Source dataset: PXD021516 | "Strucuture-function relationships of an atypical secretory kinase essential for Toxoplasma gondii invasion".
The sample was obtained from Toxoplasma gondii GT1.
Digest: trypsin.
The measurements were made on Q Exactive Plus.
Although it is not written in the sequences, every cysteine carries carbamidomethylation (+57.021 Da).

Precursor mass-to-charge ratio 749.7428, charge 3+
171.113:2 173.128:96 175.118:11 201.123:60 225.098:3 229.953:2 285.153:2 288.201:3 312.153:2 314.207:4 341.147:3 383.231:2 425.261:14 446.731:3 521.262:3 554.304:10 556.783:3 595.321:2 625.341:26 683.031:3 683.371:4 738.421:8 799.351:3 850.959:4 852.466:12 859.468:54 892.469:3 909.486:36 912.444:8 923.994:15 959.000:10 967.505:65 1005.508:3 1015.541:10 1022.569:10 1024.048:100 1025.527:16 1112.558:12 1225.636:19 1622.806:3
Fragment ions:
| m/z | ion |
|---|---|
| 1024.048 | y18^2 |
| 173.128 | a2 |
| 967.505 | y17^2 |
| 201.123 | b2 |
| 859.468 | y15^2 |
| 909.486 | y8 |
| 625.341 | y5 |
| 1225.636 | b11 |
| 923.994 | y16^2 |
| 425.261 | y3 |
| 1112.558 | b10 |
| 852.466 | y7 |
| 175.118 | y1 |
| 1022.569 | y9 |
| 1015.541 | y18-NH3^2 |
| 554.304 | y4 |
| 959.000 | y17-NH3^2 |
| 738.421 | y6 |
| 683.371 | y18^3+i |
| 314.207 | b3 |
| 850.959 | y15-NH3^2 |
| 892.469 | y8-NH3 |
| 556.783 | b10^2 |
| 683.031 | y18^3 |
| 521.262 | b9^2 |
| 288.201 | y2 |
| 446.731 | y8-NH3^2 |
| 383.231 | b4-H2O |
| 171.113 | int(IG) |
| 285.153 | int(IGN) |
First choice: TVLSEPEREALIGNIAEHLR, 99%
Theoretical neutral mass: 2246.2019 Da
Share of listed intensity explained: 93%
Backbone bonds with an ion: 15 of 19
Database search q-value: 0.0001